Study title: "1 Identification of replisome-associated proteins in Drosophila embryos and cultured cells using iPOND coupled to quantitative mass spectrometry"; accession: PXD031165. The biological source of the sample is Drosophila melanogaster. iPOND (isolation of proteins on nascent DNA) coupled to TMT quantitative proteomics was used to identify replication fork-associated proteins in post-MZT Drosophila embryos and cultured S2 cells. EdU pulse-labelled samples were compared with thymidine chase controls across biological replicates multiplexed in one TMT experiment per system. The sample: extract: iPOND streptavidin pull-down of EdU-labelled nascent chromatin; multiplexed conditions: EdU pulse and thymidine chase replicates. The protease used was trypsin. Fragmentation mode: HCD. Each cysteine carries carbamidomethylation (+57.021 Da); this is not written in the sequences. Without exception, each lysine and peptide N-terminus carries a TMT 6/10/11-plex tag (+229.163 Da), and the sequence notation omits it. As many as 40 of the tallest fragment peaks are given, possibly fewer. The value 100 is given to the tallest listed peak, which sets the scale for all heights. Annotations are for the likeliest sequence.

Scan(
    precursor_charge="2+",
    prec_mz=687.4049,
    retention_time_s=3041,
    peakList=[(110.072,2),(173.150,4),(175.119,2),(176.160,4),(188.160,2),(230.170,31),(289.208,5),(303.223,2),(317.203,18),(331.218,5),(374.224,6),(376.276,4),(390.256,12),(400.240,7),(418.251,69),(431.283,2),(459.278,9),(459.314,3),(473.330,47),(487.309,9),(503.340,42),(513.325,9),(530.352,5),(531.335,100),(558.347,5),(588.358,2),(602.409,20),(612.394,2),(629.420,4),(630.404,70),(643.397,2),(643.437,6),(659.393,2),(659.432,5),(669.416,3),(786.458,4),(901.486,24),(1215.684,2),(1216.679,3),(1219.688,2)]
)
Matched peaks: y1 +K 376.276, y2 +P 473.330, y3 +D 588.358, b1 +T 331.218, b2 +Q 459.278, b3 +V 558.347, b5 +EV 786.458, b6 +D 901.486, y4-H2O 669.416, a1 303.223, a2 431.283, a3 530.352, tag ion 230.170
Proposed sequence: TQVEVDPK, 0.99
Chemical formula: C55[13C]8H106N12[15N]2O19
Calculated monoisotopic mass: 1372.7968 Da
Backbone bonds with an ion: 6 of 7
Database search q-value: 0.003
Source protein: LD15586p (l(2)k09913, Q7K274)
Protein positions: 128-135
Organism: Drosophila melanogaster
Measured neutral mass: 1372.795 Da
Residues whose order the peaks leave open: E4-V5